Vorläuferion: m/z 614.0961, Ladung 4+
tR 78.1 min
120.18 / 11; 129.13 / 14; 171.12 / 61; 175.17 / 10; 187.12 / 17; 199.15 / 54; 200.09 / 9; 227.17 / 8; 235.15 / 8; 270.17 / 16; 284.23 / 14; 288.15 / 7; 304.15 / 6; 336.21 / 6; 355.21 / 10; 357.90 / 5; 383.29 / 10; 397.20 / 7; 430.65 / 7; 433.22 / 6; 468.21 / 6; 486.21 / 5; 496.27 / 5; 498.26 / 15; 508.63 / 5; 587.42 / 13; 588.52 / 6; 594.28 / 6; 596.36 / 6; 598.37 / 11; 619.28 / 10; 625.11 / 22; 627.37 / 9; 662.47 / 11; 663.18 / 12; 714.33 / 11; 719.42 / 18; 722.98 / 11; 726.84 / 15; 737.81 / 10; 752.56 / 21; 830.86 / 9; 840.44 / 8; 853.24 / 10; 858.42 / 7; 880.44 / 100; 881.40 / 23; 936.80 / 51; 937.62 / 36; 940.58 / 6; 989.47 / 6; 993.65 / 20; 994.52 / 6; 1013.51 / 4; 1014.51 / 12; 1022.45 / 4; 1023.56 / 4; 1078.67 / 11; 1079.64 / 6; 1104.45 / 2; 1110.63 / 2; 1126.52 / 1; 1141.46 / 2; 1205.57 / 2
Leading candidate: VVVGLLLGEVIRTN[+0.9840]ELKADEER
Certainty: very likely, 85%
Mods: deamidation on N14
Formula: C107H185N29O36
Precursor mass error: +0.6 ppm
Bond coverage: 15 of 21
Residues whose order the peaks leave open: G8-V10, I11-R12, L16-K17, A18-D19
Peak assignments: 171.12 (a2); 175.17 (y1); 199.15 (b2); 270.17 (a3); 304.15 (y2); 355.21 (b4); 430.65 (y7^2+); 433.22 (y3); 468.21 (b5); 587.42 (y15^3+); 619.28 (y5); 625.11 (b12^2+ or y16^3+); 719.42 (y19^3+); 737.81 (y12^2+); 752.56 (y20^3+); 880.44 (y15^2+ or b9); 936.80 (y16^2+); 989.47 (y8); 993.65 (y17^2+); 1078.67 (y19^2+); 1104.45 (y9); 1205.57 (y10)

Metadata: Proteins were cut into peptides with trypsin. For these measurements the instrument was Orbitrap Fusion and fragmentation was done by HCD. Fragment m/z values are accurate only to about 0.5.